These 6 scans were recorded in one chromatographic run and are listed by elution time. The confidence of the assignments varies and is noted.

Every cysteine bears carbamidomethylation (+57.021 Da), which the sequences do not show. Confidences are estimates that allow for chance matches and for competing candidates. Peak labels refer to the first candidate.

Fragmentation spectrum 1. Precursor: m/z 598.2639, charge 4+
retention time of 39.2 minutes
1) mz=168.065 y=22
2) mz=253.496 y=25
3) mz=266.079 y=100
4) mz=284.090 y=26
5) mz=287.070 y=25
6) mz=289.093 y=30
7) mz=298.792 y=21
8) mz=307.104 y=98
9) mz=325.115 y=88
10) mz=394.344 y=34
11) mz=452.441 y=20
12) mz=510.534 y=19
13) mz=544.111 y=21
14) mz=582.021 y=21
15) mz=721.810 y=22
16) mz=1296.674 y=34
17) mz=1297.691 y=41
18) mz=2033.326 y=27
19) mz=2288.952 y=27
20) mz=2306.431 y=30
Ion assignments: nothing assigned
Assignment: not identified
Neutral mass: 2389.026 Da

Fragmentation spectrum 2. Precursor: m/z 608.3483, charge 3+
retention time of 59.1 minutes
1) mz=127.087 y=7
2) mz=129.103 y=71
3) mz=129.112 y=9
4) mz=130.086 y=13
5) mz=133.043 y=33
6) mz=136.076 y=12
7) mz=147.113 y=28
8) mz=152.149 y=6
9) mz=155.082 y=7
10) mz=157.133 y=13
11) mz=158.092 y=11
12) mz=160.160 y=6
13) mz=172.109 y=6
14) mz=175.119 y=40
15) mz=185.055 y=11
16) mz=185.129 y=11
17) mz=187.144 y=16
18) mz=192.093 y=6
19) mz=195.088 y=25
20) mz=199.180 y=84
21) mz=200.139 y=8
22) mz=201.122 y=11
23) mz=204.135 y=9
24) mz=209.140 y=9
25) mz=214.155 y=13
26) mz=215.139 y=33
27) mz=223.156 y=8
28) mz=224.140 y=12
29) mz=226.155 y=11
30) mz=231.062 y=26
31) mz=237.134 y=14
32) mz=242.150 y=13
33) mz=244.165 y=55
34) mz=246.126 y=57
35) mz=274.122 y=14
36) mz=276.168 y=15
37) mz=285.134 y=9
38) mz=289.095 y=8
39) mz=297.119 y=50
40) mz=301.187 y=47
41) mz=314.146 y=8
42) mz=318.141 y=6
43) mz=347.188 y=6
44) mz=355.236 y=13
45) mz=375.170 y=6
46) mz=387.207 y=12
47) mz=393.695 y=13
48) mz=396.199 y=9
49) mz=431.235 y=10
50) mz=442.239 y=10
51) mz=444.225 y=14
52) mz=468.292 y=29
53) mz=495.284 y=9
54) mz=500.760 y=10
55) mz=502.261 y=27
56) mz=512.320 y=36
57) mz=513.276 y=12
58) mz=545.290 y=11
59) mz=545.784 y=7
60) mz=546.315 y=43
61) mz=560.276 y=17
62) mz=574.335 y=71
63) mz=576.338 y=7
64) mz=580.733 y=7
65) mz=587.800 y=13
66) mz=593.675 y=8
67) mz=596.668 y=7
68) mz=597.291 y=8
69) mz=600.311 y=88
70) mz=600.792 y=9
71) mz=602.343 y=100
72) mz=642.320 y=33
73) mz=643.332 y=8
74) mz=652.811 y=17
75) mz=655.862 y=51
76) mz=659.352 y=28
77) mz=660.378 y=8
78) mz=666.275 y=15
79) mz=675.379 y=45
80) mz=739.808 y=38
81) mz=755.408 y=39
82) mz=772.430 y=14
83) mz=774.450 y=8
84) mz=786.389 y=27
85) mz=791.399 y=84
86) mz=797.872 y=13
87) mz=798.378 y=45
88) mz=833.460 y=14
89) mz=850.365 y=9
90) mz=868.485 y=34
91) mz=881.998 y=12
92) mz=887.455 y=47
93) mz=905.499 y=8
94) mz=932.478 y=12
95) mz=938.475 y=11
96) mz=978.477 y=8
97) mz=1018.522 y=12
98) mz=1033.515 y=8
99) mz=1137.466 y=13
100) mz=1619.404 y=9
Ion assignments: nothing assigned
Assignment: unidentified
Neutral mass: 1822.023 Da

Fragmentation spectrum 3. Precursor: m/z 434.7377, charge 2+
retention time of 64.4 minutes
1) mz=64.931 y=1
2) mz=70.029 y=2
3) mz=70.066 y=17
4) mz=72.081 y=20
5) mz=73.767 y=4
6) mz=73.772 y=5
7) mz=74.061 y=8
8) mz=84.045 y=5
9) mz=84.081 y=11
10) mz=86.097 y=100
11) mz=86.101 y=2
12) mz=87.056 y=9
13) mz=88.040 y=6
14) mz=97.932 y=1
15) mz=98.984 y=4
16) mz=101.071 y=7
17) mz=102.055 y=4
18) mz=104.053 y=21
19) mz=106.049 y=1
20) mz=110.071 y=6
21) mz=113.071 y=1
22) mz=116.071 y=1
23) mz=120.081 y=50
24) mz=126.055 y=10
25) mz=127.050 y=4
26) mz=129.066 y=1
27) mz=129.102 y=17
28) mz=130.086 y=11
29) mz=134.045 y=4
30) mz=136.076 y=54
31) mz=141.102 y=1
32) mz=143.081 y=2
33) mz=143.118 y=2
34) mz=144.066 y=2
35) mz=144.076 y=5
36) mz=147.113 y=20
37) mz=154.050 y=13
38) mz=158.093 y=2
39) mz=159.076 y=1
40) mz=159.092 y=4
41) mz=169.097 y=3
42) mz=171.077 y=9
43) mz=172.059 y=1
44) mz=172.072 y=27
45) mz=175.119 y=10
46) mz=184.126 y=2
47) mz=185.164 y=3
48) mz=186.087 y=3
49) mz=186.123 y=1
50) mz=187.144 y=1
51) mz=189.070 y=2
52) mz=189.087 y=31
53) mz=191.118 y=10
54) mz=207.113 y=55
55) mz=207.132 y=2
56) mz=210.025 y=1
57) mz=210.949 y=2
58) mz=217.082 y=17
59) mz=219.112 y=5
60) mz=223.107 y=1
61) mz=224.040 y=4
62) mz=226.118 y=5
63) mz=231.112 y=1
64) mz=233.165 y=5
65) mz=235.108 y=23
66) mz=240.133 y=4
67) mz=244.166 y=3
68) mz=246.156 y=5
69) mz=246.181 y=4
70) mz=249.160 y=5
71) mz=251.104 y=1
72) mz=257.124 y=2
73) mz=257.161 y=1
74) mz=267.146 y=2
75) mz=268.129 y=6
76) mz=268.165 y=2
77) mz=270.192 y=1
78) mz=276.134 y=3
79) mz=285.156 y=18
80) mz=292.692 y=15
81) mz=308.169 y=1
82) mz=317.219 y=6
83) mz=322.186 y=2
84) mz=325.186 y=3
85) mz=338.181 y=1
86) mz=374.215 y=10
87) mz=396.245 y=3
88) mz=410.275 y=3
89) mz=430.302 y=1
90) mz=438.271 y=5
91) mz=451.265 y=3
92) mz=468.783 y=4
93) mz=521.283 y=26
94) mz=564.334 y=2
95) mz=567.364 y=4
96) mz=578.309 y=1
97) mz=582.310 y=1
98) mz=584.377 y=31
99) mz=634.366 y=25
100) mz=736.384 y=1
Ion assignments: 175.119 = y1, 246.156 = y2, 374.215 = y3, 521.283 = y4, 634.366 = y5, 235.108 = b2, 158.093 = y1-NH3, 207.113 = a2, 276.134 = FQ internal, 84.045 = imm. Q-NH3, 86.097 = imm. L/I, 101.071 = imm. Q, 120.081 = imm. F, 136.076 = imm. Y
Assignment: AYLFQAR
Probability: 60%
Neutral mass: 867.461 Da

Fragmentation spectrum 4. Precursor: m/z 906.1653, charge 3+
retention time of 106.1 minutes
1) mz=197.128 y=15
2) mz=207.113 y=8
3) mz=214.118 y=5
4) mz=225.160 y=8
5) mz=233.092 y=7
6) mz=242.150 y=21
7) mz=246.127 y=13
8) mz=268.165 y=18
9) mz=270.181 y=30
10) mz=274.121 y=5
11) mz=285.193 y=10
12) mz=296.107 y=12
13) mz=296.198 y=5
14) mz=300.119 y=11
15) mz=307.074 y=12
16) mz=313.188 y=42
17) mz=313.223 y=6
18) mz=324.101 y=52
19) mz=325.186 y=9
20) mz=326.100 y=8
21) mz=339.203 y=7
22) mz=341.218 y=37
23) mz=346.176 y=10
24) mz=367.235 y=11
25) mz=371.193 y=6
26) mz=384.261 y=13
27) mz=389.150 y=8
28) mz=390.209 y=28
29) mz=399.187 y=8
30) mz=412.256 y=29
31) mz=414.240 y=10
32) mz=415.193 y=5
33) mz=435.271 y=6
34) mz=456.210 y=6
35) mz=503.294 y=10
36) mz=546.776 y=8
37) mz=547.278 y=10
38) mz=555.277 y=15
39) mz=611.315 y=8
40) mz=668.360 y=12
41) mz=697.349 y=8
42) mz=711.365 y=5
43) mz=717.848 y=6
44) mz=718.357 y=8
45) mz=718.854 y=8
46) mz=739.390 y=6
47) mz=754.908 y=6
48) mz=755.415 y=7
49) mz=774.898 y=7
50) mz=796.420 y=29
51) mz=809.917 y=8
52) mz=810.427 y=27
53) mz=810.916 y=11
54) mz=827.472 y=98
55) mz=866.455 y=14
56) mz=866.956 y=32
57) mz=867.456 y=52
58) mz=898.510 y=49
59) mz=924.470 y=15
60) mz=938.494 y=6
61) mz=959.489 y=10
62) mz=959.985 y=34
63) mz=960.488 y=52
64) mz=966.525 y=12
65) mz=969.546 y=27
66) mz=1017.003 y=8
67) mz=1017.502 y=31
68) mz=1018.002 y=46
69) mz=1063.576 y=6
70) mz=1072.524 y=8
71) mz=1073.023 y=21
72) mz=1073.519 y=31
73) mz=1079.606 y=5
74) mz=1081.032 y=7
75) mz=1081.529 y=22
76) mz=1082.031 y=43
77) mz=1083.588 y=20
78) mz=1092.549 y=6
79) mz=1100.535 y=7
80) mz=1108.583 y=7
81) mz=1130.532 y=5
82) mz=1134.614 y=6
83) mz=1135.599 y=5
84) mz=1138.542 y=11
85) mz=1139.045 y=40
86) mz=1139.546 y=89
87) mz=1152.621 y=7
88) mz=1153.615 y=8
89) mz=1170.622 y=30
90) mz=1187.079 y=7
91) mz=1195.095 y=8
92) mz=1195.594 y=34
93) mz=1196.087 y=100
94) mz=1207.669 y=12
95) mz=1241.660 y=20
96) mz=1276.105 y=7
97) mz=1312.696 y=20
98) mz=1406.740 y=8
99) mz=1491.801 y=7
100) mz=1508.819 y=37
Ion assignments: nothing assigned
Assignment: not identified
Neutral mass: 2715.474 Da

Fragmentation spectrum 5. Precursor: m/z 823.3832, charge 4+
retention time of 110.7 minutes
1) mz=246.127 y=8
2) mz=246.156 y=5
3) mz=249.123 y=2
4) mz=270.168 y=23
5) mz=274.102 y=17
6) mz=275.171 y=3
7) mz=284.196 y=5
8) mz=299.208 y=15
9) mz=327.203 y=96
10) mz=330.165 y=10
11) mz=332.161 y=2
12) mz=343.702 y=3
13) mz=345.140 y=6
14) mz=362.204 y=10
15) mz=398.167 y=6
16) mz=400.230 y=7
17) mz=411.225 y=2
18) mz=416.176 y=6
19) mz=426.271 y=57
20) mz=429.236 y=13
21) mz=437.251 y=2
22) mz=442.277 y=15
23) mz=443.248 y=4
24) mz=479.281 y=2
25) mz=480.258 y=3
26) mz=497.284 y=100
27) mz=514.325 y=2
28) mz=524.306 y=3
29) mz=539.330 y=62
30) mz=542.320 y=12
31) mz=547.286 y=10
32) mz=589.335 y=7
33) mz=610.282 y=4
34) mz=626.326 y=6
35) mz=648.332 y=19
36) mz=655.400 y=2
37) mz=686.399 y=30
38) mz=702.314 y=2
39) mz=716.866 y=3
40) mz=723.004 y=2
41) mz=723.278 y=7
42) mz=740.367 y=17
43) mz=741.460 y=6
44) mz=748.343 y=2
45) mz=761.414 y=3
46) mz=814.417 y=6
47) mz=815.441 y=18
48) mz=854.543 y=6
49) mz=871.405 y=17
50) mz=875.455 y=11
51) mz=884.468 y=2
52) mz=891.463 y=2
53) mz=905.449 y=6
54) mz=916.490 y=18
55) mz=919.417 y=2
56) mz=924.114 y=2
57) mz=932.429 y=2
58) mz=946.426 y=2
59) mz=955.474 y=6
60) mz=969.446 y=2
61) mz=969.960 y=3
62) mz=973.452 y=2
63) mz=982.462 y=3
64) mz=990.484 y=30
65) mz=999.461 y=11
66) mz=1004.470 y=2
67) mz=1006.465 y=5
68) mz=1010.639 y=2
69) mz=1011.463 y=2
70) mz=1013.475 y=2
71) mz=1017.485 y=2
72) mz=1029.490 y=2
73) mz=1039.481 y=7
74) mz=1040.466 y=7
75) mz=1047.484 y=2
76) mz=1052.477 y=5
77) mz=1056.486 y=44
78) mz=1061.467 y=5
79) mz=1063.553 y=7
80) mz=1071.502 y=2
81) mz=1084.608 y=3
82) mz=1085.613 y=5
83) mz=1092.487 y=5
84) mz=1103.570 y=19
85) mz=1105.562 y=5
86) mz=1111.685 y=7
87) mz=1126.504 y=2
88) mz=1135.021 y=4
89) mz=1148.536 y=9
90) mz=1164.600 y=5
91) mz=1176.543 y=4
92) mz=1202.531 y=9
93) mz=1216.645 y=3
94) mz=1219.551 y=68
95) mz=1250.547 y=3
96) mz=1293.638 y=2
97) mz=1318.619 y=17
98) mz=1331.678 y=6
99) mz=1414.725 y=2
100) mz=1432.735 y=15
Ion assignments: nothing assigned
Assignment: unknown
Neutral mass: 3289.504 Da

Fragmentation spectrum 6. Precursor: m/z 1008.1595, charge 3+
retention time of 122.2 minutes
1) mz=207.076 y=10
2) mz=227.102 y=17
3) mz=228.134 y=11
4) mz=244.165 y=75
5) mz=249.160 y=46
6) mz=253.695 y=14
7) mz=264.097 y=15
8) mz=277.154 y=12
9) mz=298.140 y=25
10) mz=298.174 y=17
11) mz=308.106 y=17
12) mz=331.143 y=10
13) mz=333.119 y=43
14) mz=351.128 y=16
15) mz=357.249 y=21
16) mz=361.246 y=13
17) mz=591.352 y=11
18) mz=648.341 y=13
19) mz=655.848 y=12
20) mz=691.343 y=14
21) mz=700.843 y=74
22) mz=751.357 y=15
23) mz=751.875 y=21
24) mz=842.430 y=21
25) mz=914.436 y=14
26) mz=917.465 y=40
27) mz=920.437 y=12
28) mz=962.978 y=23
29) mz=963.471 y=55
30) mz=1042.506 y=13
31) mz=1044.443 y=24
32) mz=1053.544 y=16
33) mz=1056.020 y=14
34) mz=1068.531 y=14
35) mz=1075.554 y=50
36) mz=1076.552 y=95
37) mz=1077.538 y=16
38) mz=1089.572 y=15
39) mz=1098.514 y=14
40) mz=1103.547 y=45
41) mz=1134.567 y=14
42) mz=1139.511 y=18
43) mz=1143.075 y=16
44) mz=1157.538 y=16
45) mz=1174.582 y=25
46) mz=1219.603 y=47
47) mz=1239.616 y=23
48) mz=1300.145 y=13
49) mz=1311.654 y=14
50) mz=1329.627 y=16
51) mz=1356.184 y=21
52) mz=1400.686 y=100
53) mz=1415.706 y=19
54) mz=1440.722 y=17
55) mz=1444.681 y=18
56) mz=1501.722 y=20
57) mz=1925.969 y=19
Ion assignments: nothing assigned
Assignment: none found
Neutral mass: 3021.457 Da

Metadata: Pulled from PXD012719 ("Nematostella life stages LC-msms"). The sample is from Nematostella vectensis. The protein sample was treated with trypsin for digestion. Acquisition: HCD on Q Exactive.